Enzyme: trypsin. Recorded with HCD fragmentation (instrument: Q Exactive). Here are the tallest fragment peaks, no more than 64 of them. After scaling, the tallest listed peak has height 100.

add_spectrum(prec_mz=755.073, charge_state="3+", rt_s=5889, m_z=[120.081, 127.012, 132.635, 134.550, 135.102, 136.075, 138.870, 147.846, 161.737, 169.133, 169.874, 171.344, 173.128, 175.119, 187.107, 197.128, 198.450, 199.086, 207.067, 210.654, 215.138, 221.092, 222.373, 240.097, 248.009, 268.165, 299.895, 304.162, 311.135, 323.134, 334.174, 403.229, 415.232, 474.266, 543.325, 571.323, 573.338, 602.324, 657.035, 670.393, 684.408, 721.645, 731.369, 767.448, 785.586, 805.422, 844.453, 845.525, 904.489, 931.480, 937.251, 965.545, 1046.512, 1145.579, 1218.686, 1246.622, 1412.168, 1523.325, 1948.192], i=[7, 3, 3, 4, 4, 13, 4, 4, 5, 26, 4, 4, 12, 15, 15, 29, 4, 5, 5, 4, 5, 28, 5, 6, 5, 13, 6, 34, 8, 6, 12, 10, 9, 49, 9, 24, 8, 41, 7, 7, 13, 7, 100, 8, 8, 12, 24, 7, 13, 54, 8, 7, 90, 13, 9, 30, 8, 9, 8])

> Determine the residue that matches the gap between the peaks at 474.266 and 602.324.
Gap 128.058: glutamine (Q), residue mass 128.059.

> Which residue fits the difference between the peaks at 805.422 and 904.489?
The residue matching the gap of 99.067 is valine (V), residue mass 99.068.

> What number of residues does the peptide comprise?
It has 21 residues.

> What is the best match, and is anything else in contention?
YGLPVAFGVLTVDSIEQAVER
Conf.: 0.99

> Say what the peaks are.
175.119 [y1 +R]; 304.162 [y2 +E]; 403.229 [y3 +V]; 474.266 [y4 +A]; 602.324 [y5 +Q]; 731.369 [y6 +E]; 844.453 [y7 +I]; 931.480 [y8 +S]; 1046.512 [y9 +D]; 1145.579 [y10 +V]; 1246.622 [y11 +T]; 221.092 [b2 +YG]; 334.174 [b3 +L]; 805.422 [b8]; 904.489 [b9 +V]; 169.133 [internal PV-CO]; 197.128 [internal PV]; 215.138 [internal LT]; 268.165 [internal GLP]; 415.232 [internal PVAF]; 571.323 [internal PVAFGV]; 120.081 [immonium F]; 136.075 [immonium Y]